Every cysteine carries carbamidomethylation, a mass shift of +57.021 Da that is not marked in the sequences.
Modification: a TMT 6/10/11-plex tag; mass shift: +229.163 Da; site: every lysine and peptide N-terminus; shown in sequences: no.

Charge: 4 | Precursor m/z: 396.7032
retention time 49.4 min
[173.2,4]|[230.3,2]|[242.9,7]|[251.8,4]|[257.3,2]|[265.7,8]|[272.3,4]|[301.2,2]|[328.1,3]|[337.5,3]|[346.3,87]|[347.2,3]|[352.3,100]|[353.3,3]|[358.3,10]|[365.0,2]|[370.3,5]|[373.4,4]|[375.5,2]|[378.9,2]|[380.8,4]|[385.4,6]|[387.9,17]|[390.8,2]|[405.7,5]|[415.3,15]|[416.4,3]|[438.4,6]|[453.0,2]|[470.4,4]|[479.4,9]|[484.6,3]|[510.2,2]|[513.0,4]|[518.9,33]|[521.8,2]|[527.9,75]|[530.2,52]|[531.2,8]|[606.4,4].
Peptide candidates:
1. QGDPFHYHTPR	0.99
PTMs: only the fixed ones
Intensity explained: 66%
Backbone bonds with an ion: 7 of 10
From protein: DUF214 family protein (PAPYR_256, A0ABQ8UV89)
Organism: Paratrimastix pyriformis
Residues whose order the peaks leave open: H6-H8, P10-R11
Marked peaks: y2 = 272.3, y8+++ = 352.3, b1 = 358.3, y3 = 373.4, b5++ = 387.9, y6++ = 405.7, b2 = 415.3, b2 M+1 = 416.4, y7++ = 479.4, y8-H2O++ = 518.9, y8++ = 527.9, b3 = 530.2, b3 M+1 = 531.2, b8++ = 606.4

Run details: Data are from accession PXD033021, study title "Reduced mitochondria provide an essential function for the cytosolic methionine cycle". Organism(s): Paratrimastix pyriformis. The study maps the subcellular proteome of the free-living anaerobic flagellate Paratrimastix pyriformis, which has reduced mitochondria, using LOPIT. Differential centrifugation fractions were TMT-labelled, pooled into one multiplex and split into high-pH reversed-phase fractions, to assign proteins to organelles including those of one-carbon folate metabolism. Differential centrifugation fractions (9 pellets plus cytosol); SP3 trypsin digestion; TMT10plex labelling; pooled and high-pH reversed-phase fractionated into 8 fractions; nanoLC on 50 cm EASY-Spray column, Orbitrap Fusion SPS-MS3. The protease here was trypsin. Instrument and fragmentation method: Orbitrap Fusion, CID. Low-resolution MS/MS; allow 0.5 m/z on fragment masses.